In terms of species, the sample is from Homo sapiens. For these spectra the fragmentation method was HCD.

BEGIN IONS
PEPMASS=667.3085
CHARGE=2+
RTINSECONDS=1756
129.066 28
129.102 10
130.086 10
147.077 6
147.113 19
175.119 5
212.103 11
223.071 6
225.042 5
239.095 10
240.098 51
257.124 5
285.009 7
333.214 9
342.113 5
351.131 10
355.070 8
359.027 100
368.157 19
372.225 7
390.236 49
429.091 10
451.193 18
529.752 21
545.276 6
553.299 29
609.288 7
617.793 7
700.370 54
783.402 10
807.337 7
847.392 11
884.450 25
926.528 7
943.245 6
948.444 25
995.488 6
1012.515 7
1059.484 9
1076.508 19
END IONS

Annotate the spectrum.
y1-H2O 129.102, y1-NH3 130.086, y1 147.113, b2-H2O 240.098, internal QQ 257.124, y3 333.214, b3-H2O 368.157, y4-H2O 372.225, y4 390.236, y9-H2O++ 529.752, y5 553.299, y6 700.370, y7-CH4SO 783.402, y8-CH4SO 884.450, y8 948.444, y9-CH4SO 1012.515, y9-NH3 1059.484, y9 1076.508

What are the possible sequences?
EQQTM[Oxidation]FYGSVK
Assignment confidence: almost certain, 99%
Could also be: -

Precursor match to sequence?
Expected m/z 667.3083; deviation +0.3 ppm.

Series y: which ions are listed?
y1, y3, y4, y5, y6, y8 and y9.

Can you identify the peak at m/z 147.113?
For m/z 147.113, the assignment is y1: the last residue (K), charge 1+.